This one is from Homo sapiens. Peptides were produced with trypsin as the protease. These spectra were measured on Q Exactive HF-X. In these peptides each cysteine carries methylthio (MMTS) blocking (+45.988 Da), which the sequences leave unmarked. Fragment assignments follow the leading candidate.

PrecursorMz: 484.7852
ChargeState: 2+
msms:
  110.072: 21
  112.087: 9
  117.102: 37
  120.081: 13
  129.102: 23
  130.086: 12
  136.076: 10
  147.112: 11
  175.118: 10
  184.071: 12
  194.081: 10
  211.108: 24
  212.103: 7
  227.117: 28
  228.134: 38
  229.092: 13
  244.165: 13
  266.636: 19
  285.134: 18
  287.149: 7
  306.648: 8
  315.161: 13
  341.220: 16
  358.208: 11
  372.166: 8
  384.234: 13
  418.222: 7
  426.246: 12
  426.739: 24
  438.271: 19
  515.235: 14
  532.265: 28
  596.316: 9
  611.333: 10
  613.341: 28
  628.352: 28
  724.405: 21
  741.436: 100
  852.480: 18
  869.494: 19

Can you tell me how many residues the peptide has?
A total of 8 residues.

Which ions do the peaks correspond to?
112.09 is imm R-NH3, 129.10 is y1-H2O, 130.09 is y1-NH3, 147.11 is y1, 211.11 is b2-NH3, 212.10 is internal PN, 228.13 is b2, 341.22 is b3, 358.21 is y3, 384.23 is internal LNR, 426.74 is y7-NH3^2, 628.35 is y5, 724.41 is y6-NH3, 741.44 is y6, 869.49 is y7

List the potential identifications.
VQLNRPNK
Estimated probability: 0.99

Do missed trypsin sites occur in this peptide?
None.

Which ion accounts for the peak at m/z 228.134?
What appears at m/z 228.134 is b2, namely the first 2 residues (VQ), charge 1+.